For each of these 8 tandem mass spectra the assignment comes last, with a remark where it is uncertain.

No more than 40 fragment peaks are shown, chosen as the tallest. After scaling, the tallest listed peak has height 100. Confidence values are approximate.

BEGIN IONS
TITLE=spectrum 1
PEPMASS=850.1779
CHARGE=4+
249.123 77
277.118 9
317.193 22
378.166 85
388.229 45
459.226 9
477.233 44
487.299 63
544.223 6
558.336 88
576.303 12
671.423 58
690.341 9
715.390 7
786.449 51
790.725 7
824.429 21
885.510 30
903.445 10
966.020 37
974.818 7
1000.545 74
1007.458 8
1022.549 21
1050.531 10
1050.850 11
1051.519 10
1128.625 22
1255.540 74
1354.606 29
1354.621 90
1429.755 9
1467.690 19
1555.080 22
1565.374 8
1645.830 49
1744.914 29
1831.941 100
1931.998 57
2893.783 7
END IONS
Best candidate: TFEVVNPSTEEVIVSVSEATEKDVDIAVAAAR with a sodium ion in place of a proton (+21.982 Da) (unlocalised) (prob. 0.90)
Protein: Aldehyde dehydrogenase (BJF96_g7982, A0A2J8BVM0)
Fragment assignments: 1831.941 -> y18 | 1354.621 -> b12 | 558.336 -> y6 | 378.166 -> b3 | 249.123 -> b2 | 1255.540 -> b11 | 1000.545 -> y10 | 487.299 -> y5 | 671.423 -> y7 | 786.449 -> y8 | 1645.830 -> y16 | 388.229 -> y4 | 477.233 -> b4 | 966.020 -> y19 2+ | 885.510 -> y9 | 1744.914 -> y17 | 1128.625 -> y11 | 317.193 -> y3 | 1022.549 -> y20 2+ | 1467.690 -> b13 | 576.303 -> b5 | 903.445 -> y26 3+ | 1050.531 -> y30 3+ | 690.341 -> b6 | 1429.755 -> y14 | 277.118 -> int FE | 459.226 -> b4-H2O | 715.390 -> y14 2+

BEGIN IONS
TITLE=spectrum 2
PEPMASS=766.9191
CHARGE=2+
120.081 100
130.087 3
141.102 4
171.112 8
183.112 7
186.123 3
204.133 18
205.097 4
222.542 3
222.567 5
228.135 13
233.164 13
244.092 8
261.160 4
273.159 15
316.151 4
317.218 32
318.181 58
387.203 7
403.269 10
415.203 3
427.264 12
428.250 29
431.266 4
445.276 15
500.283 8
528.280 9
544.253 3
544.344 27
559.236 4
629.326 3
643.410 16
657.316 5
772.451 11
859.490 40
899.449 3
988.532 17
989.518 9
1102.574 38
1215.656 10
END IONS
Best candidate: no confident match

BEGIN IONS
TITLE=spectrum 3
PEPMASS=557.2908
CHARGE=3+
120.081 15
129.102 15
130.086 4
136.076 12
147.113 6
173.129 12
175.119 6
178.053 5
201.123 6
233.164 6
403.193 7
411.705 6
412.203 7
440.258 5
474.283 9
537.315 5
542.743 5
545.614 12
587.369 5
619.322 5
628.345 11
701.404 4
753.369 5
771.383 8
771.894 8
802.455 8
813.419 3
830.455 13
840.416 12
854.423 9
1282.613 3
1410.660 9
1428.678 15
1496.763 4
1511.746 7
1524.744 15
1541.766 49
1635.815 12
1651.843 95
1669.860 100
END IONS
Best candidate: RLGFLNESEVVQLK plus a calcium ion in place of two protons (+37.947 Da), site not determined (prob. 0.90)
Fragment assignments: 1669.860 -> prec | 120.081 -> immonium F | 129.102 -> y1-H2O | 830.455 -> b7 | 840.416 -> y7 | 1410.660 -> b12 | 474.283 -> b4 | 802.455 -> a7 | 412.203 -> y7-NH3 2+ | 147.113 -> y1 | 411.705 -> y7-H2O 2+ | 587.369 -> b5 | 542.743 -> b9 2+ | 701.404 -> b6 | 130.086 -> y1-NH3 | 813.419 -> b7-NH3 | 1282.613 -> b11

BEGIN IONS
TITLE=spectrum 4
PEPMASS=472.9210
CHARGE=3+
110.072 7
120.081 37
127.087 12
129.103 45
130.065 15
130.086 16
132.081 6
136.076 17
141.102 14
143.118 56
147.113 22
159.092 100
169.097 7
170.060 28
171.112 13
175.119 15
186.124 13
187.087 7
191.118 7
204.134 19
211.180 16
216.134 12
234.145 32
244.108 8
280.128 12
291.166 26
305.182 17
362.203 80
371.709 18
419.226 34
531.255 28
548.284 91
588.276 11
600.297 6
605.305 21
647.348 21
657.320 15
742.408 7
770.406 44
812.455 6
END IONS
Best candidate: GIEK(cam)DGLVWGASK (prob. 0.30); or GIE(cam)KDGLVWGASK (prob. 0.20); or (cam)-GIEKDGLVWGASK (prob. 0.15); or GIEKD(cam)GLVWGASK (prob. 0.15)
The doubt is over which residue is modified.
Fragment assignments, taking the likeliest candidate: 159.092 -> immonium W | 548.284 -> y5 | 362.203 -> y4 | 143.118 -> a2 | 129.103 -> y1-H2O | 770.406 -> b7 | 234.145 -> y2 | 531.255 -> y5-NH3 | 147.113 -> y1 | 647.348 -> y6 | 305.182 -> y3 | 130.086 -> y1-NH3 | 657.320 -> b6 | 171.112 -> b2 | 216.134 -> y2-H2O | 244.108 -> int WG | 742.408 -> a7 | 600.297 -> b5

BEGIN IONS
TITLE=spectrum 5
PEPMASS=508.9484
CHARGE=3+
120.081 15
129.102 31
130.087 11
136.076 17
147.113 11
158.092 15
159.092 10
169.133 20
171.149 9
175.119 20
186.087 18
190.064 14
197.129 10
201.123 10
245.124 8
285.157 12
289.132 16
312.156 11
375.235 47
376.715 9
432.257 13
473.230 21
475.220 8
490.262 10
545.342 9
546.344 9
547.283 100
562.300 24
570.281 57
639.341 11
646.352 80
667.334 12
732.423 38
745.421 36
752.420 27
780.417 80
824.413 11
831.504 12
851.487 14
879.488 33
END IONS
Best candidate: (cam)-C(cam)VRPPIVVGDISR (prob. 0.70)
Fragment assignments: 547.283 -> y5 | 780.417 -> b6 | 646.352 -> y6 | 570.281 -> b4 | 375.235 -> y3 | 745.421 -> y7 | 879.488 -> b7 | 752.420 -> a6 | 473.230 -> b3 | 175.119 -> y1 | 289.132 -> a2 | 158.092 -> y1-NH3 | 851.487 -> a7 | 190.064 -> a1 | 667.334 -> b5 | 639.341 -> a5 | 490.262 -> y4 | 201.123 -> int IS | 245.124 -> y2-NH3

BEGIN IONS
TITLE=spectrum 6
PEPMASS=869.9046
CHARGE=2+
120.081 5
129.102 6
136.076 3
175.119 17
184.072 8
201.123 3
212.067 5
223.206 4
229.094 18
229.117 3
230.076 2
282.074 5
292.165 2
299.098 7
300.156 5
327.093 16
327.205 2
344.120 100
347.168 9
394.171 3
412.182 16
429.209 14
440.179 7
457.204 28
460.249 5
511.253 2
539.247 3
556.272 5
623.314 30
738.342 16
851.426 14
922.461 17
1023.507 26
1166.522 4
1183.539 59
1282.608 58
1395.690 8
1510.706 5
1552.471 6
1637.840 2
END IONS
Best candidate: (cam)-GNDIVC(cam)TAIDYLGDR (prob. 0.45)
Fragment assignments: 344.120 -> b3 | 1183.539 -> y10 | 1282.608 -> y11 | 623.314 -> y5 | 457.204 -> b4 | 1023.507 -> y9 | 229.094 -> b2 | 922.461 -> y8 | 175.119 -> y1 | 738.342 -> y6 | 327.093 -> b3-NH3 | 851.426 -> y7 | 429.209 -> a4 | 347.168 -> y3 | 1395.690 -> y12 | 440.179 -> b4-NH3 | 556.272 -> b5 | 460.249 -> y4 | 300.156 -> int AID | 1510.706 -> y13 | 212.067 -> b2-NH3 | 1166.522 -> y10-NH3 | 539.247 -> b5-NH3 | 136.076 -> immonium Y | 229.117 -> int DI | 201.123 -> int DI-CO | 230.076 -> int ND

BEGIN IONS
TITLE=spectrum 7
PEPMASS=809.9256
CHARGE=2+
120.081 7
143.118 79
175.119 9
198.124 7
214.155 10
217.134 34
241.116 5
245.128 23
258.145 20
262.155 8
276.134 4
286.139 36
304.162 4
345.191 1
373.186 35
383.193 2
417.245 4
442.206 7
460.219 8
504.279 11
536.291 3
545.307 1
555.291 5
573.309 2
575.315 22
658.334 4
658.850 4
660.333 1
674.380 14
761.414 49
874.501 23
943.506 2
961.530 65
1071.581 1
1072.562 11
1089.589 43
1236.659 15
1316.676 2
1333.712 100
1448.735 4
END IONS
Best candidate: (cam)-LDPFQSLSVASIER (prob. 0.85)
Cleavages seen: 13 of 13
Fragment assignments: 1333.712 -> y12 | 143.118 -> a1 | 961.530 -> y9 | 761.414 -> y7 | 1089.589 -> y10 | 286.139 -> b2 | 373.186 -> int PFQ | 217.134 -> int PF-CO | 245.128 -> int PF | 874.501 -> y8 | 575.315 -> y5 | 258.145 -> a2 | 1236.659 -> y11 | 674.380 -> y6 | 504.279 -> y4 | 1072.562 -> y10-NH3 | 175.119 -> y1 | 460.219 -> int PFQS | 120.081 -> immonium F | 1448.735 -> y13 | 276.134 -> int FQ | 417.245 -> y3 | 658.850 -> y12-NH3 2+ | 304.162 -> y2 | 536.291 -> y10-H2O 2+ | 383.193 -> b3 | 1316.676 -> y12-NH3 | 1071.581 -> y10-H2O | 660.333 -> int PFQSLS

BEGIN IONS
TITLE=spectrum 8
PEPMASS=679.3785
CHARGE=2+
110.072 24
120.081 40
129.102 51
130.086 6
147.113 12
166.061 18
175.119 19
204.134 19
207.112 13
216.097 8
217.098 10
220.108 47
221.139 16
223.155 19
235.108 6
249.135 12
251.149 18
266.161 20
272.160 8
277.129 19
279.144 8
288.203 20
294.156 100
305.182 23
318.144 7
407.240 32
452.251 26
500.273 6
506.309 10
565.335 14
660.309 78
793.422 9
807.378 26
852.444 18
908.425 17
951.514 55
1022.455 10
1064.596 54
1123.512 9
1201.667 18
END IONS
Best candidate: (cam)-VHIVATDIFTGK (prob. 0.60); or VH(cam)IVATDIFTGK (prob. 0.25)
The doubt is over which residue is modified.
Protein: Eukaryotic translation initiation factor 5A (BJF96_g2494, A0A2J8CAU8)
Fragment assignments, taking the likeliest candidate: 294.156 -> b2 | 951.514 -> y9 | 1064.596 -> y10 | 129.102 -> a1 | 120.081 -> immonium F | 407.240 -> b3 | 452.251 -> y4 | 110.072 -> immonium H | 305.182 -> y3 | 266.161 -> a2 | 223.155 -> int HI-CO | 204.134 -> y2 | 251.149 -> int HI | 852.444 -> y8 | 1201.667 -> y11 | 565.335 -> y5 | 147.113 -> y1 | 506.309 -> b4 | 793.422 -> b7 | 272.160 -> int VAT | 130.086 -> y1-NH3

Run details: Sample: Verticillium dahliae JR2. The study tests whether the clock proteins Frq and Frh of the plant pathogenic fungus Verticillium dahliae form a complex, and whether this depends on arginine 806 of Frh. GFP pull-downs from strains expressing Frh-GFP or Frh(R806H)-GFP were compared with a wild-type control carrying free GFP, in three biological replicates. The digestion used trypsin. Instrument of acquisition: Q Exactive HF. Fragment m/z values are singly charged equivalents where a charge could be assigned, and as recorded otherwise.